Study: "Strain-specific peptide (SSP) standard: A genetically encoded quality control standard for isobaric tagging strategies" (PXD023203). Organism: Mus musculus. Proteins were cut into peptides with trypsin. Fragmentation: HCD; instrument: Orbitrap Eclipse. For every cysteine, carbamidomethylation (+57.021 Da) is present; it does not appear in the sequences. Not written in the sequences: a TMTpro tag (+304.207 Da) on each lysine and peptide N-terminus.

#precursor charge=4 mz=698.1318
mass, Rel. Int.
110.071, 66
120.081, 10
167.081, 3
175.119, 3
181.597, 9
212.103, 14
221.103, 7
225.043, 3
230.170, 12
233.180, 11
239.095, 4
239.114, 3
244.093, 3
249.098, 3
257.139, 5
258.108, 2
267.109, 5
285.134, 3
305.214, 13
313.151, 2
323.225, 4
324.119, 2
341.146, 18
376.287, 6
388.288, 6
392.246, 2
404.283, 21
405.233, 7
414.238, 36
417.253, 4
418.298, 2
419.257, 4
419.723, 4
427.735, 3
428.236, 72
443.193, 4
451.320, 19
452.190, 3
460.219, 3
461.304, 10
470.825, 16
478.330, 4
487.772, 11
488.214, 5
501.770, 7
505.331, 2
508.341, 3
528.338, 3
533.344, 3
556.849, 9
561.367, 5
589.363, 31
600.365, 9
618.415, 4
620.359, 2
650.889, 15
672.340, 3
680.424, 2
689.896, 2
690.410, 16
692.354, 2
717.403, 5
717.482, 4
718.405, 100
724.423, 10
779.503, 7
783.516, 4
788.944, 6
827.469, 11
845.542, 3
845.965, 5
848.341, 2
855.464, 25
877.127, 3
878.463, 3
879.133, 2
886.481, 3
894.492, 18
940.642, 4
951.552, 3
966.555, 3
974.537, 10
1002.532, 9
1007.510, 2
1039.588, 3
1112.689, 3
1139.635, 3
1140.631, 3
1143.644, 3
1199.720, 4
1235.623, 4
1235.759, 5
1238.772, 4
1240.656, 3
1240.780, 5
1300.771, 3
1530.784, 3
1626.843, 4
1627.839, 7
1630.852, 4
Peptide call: VGQEHFPNEFTSGDGKK
Confidence in the match: 99%
Mods: only the fixed ones | Calculated monoisotopic mass: 2788.4966 Da | Mass error: +0.5 ppm | Bond coverage: 15 of 16 | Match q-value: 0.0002 | Measured neutral mass: 2788.498 Da | Order not fixed by the main ion series: G15-K16
Explained peaks:
imm(H): 110.071
imm(F): 120.081
internal PN: 212.103
internal EH-28: 239.114
internal NE: 244.093
internal EH-18: 249.098
internal HF-28: 257.139
internal QE: 258.108
internal EH: 267.109
internal HF: 285.134
whole tag: 305.214
internal PNE: 341.146
a(1): 376.287
b(1): 404.283
b(5)-17(2+): 419.723
b(5)(2+): 428.236
y(1): 451.320
internal GQEH: 452.190
b(2): 461.304
y(3)(2+): 470.825
internal FPNE: 488.214
b(6)(2+): 501.770
y(4)(2+): 528.338
y(5)(2+): 556.849
a(3): 561.367
b(3): 589.363
y(6)(2+): 600.365
y(7)(2+): 650.889
a(4): 690.410
b(4): 718.405
y(8)(2+): 724.423
y(9)(2+): 788.944
a(5): 827.469
y(10)(2+): 845.965
b(5): 855.464
y(11)(2+): 894.492
y(3): 940.642
a(6): 974.537
b(6): 1002.532
y(5): 1112.689
y(6): 1199.720
y(7): 1300.771